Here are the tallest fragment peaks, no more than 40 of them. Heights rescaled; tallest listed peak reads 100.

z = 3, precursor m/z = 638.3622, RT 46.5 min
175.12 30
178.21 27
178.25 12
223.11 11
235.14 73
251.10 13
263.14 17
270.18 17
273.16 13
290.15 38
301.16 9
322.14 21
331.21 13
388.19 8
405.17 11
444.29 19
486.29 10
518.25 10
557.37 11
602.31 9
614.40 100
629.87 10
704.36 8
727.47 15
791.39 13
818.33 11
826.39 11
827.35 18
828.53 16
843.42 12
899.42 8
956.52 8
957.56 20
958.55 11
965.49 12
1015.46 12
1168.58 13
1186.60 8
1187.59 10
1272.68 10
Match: GVLAGDKDSIETIGIIGVR, probability 99%
Precursor error: +1.0 ppm; Cleavages seen: 10 of 18; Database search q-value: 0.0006
Peak assignments:
175.12 30 y1
178.21 27 ?
178.25 12 ?
223.11 11 ?
235.14 73 ?
251.10 13 ?
263.14 17 ?
270.18 17 b3
273.16 13 ?
290.15 38 ?
301.16 9 ?
322.14 21 ?
331.21 13 y3
388.19 8 ?
405.17 11 ?
444.29 19 y4
486.29 10 ?
518.25 10 ?
557.37 11 y5
602.31 9 ?
614.40 100 y6
629.87 10 ?
704.36 8 ?
727.47 15 y7
791.39 13 ?
818.33 11 ?
826.39 11 b9-NH3
827.35 18 ?
828.53 16 y8
843.42 12 b9
899.42 8 ?
956.52 8 b10
957.56 20 y9
958.55 11 ?
965.49 12 ?
1015.46 12 ?
1168.58 13 b12-H2O
1186.60 8 b12
1187.59 10 ?
1272.68 10 ?

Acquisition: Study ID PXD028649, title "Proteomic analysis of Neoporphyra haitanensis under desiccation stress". Organism of origin: Pyropia haitanensis. Conditions of this sample: material: thalli; treatment: desiccation to 5% relative water content. Proteolysis: trypsin. Setup: Orbitrap Fusion Lumos, HCD.